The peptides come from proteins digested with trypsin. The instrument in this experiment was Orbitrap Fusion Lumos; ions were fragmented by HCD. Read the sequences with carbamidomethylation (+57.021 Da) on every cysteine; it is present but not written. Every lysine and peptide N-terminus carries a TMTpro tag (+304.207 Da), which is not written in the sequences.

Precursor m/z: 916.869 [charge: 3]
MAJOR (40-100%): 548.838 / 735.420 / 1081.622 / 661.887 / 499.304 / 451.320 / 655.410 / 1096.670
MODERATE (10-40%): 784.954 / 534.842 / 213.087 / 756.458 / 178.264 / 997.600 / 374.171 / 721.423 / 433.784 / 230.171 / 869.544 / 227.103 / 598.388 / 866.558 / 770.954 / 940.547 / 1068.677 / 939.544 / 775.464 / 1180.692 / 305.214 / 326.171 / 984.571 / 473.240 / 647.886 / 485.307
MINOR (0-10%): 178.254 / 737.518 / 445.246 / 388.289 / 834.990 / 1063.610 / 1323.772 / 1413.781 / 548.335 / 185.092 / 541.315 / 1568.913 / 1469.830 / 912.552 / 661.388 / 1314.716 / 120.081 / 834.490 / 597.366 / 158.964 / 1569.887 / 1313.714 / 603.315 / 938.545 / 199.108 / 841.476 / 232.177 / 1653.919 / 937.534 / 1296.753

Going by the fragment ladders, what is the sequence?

For the precursor at m/z 916.869 in charge state 3+, the neutral mass is 2747.585 Da.

y-ion series, C-terminus onward, starting at 19.018 (water plus a proton):
y1 451.320: +432.302 = K(+304.21)
y2 598.388: +147.068 = F
y3 655.410: +57.022 = G
y4 756.458: +101.048 = T
y5 869.544: +113.086 = L/I
y6 984.571: +115.027 = D
y7 1081.622: +97.051 = P
y8 1180.692: +99.070 = V
From the end of the y ladder to the whole peptide (MH+): 1567.90 = a stretch that the mass alone does not identify

From the N-terminus, the b series, with one proton (1.007) as its origin:
b1 737.518: +736.511 = K(+304.21) with the terminal +304.21
b2 866.558: +129.040 = E
b3 997.600: +131.042 = M
b4 1096.670: +99.070 = V
b 1469.830: +373.160 = a stretch that the mass alone does not identify
b 1568.913: +99.083 = V

Result: KEMV<gap 373.160>VVPDLTGFK, incomplete where a mass is shown. L = Leu or Ile.

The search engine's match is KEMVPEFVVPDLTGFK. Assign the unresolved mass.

PEF weighs 373.164, for the gap of 373.160.
Total: 2747.575 Da calculated, 2747.585 Da from the precursor.

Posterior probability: 99%
Ions assigned: [(451.320, "y(1)"), (598.388, "y(2)"), (655.410, "y(3)"), (756.458, "y(4)"), (869.544, "y(5)"), (984.571, "y(6)"), (1081.622, "y(7)"), (541.315, "y(7)++"), (1180.692, "y(8)"), (737.518, "b(1)"), (866.558, "b(2)"), (433.784, "b(2)++"), (997.600, "b(3)"), (499.304, "b(3)++"), (1096.670, "b(4)"), (548.838, "b(4)++"), (597.366, "b(5)++"), (661.887, "b(6)++"), (1469.830, "b(7)"), (735.420, "b(7)++"), (1568.913, "b(8)"), (784.954, "b(8)++"), (834.490, "b(9)++"), (1063.610, "y(7)-H2O"), (1068.677, "a(4)"), (185.092, "PD-CO internal"), (199.108, "PE-CO internal"), (213.087, "PD internal"), (227.103, "PE internal"), (326.171, "VPE internal"), (374.171, "PEF internal"), (473.240, "VPEF internal"), (120.081, "imm F"), (305.214, "cleaved tag"), (834.990, "b(9)++ isotope")]